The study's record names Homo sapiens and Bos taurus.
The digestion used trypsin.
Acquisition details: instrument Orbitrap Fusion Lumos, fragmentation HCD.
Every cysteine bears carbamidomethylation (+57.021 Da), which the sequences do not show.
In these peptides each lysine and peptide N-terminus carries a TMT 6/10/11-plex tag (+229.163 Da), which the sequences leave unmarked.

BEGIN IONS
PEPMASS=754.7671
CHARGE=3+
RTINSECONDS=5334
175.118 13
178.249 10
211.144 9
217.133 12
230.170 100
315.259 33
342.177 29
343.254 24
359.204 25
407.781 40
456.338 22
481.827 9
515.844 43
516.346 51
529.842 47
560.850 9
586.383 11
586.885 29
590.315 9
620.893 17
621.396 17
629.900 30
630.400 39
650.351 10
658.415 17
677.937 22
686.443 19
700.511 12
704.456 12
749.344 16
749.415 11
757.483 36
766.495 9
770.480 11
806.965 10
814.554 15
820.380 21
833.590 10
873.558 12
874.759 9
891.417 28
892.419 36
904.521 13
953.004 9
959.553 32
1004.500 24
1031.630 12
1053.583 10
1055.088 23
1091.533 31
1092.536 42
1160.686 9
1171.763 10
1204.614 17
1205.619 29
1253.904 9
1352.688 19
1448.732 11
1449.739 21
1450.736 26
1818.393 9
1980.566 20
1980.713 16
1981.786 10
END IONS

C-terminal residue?
Arginine, i.e. R.

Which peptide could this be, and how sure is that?
IKNPFLSLAACVMPSR
Chance of being right: 99%

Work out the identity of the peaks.
175.118 y1; 230.170 whole tag; 315.259 a1; 342.177 y3-NH3; 343.254 b1; 359.204 y3; 407.781 b3++; 529.842 b5++; 586.383 b6++; 620.893 b7-H2O++; 621.396 b7-H2O++ iso1; 629.900 b7++; 630.400 b7++ iso1; 686.443 b8++; 700.511 b2; 749.344 y6; 757.483 b10++; 814.554 b3; 820.380 y7; 891.417 y8; 1004.500 y9; 1091.533 y10; 1092.536 y10 iso1; 1171.763 b6; 1204.614 y11; 1448.732 y13

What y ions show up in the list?
y1, y3, y6, y7, y8, y9, y10, y11 and y13.

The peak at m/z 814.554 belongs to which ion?
The identity of the m/z 814.554 peak is b3: the first 3 residues (IKN), charge 1+.